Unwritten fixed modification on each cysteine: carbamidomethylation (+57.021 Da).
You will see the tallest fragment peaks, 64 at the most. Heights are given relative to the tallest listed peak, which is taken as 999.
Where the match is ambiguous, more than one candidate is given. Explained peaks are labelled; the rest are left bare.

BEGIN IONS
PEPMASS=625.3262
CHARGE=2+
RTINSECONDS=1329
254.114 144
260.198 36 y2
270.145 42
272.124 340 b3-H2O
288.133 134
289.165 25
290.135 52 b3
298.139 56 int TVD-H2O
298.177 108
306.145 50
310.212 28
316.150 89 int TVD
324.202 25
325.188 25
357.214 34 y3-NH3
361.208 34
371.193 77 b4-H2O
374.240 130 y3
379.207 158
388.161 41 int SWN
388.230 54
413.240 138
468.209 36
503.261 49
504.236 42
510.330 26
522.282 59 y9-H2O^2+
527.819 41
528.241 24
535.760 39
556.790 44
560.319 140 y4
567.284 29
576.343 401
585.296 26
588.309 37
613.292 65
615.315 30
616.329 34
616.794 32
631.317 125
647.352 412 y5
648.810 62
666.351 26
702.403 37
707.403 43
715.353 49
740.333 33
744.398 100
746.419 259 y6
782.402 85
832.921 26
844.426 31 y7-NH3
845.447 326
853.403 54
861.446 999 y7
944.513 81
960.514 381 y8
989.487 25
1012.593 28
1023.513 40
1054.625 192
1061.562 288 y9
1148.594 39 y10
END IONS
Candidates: {"TSTVDVSWNLK": "99%"}
PTMs: none | Calculated monoisotopic mass: 1248.6350 Da | Mass error: +2.3 ppm | Share of listed intensity explained: 52% | Cleavages seen: 9 of 10 | Neutral mass: 1248.638 Da | Order taken from the database: L10-K11

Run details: Organism of origin: Myxococcus xanthus. Sample details: material: cells; treatment: biotin 100 µM and cephalexin 35 µg/ml; time: 4 h; medium: 1% CTT liquid medium; extract: streptavidin enrichment of biotinylated proteins, on-bead tryptic digest. The proteins had been digested by trypsin. Instrument: Orbitrap Exploris 480, HCD.